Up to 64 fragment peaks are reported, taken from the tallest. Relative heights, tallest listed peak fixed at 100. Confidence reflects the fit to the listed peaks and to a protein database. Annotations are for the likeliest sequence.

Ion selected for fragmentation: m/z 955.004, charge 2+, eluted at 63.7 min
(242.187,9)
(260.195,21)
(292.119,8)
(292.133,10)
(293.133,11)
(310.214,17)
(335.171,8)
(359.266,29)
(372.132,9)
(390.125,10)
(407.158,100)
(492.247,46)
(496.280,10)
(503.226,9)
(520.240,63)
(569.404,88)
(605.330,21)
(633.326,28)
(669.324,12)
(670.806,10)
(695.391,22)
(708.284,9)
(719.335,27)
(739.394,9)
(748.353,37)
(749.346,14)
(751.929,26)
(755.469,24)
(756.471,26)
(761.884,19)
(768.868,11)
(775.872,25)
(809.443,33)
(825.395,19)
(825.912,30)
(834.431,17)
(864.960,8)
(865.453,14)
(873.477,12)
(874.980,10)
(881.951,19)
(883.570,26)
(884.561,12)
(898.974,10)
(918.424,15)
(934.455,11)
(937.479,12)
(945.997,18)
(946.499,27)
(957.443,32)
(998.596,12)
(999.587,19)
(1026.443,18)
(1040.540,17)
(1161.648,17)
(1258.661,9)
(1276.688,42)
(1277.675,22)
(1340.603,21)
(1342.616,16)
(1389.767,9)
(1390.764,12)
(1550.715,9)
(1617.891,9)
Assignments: 260.195 is y2, 359.266 is y3, 569.404 is y5, 755.469 is y7, 883.570 is y8, 998.596 is y9, 1161.648 is y10, 751.929 is y13(2+), 1617.891 is y14, 809.443 is y14(2+), 873.477 is y15(2+), 292.133 is b2, 407.158 is b3, 748.353 is b6, 1026.443 is b8, 1340.603 is b11, 670.806 is b11(2+), 719.335 is b12(2+), 775.872 is b13(2+), 881.951 is b15(2+), 242.187 is y2-H2O, 864.960 is y15-NH3(2+), 390.125 is b3-NH3, 945.997 is precursor-H2O(2+), 946.499 is precursor-NH3(2+), 310.214 is internal-PIV
Putative peptide: YQDVLEYDKGEPIVIK 0.60; alternatively YQDLVEYDKGEPIVIK 0.35
The peaks leave doubt about the order of one residue pair.

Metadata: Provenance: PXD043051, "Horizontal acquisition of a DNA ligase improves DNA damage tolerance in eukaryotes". The sample material stems from Adineta vaga. Conditions of this sample: material: whole animal soluble protein extract. Proteolytic enzyme: trypsin. Spectrometer: timsTOF Pro.